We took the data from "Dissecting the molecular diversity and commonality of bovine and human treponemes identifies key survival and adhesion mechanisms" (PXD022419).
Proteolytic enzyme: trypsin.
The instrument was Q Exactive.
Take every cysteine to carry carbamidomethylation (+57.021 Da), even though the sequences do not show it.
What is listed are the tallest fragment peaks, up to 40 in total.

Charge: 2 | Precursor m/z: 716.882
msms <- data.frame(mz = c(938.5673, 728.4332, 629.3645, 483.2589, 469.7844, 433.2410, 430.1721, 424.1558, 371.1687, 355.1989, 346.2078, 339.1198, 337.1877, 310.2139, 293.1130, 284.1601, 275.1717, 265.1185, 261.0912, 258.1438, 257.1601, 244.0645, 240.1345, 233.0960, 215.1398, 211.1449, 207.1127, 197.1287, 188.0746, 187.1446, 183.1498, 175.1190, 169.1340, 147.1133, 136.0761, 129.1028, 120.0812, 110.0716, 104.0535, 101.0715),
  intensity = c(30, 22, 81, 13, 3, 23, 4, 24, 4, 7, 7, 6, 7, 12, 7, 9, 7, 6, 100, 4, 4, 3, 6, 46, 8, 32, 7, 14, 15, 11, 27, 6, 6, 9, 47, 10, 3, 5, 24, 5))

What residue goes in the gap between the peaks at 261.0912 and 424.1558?
Between the peaks lies a gap of 163.0646, matching tyrosine (Y), for which the residue mass is 163.0633.

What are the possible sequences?
MEYAPIVPVSAQK
Probability: 0.99

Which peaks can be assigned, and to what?
101.0715 [Imm-Q]; 104.0535 [Imm-M]; 129.1028 [y1-H2O+]; 136.0761 [Imm-Y]; 147.1133 [y1+]; 169.1340 [int. VP-CO]; 183.1498 [int. PI-CO]; 197.1287 [int. VP]; 211.1449 [int. PI]; 233.0960 [a2+]; 257.1601 [y2-H2O+]; 258.1438 [y2-NH3+]; 261.0912 [b2+]; 265.1185 [int. EY-CO]; 275.1717 [y2+]; 284.1601 [int. PVS]; 293.1130 [int. EY]; 310.2139 [int. PIV]; 346.2078 [y3+]; 355.1989 [int. PVSA]; 424.1558 [b3+]; 433.2410 [y4+]; 469.7844 [y9++]; 483.2589 [int. PVSAQ]; 629.3645 [y6+]; 728.4332 [y7+]; 938.5673 [y9+]

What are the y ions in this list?
y1, y2, y3, y4, y6, y7 and y9.

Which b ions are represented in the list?
b2 and b3.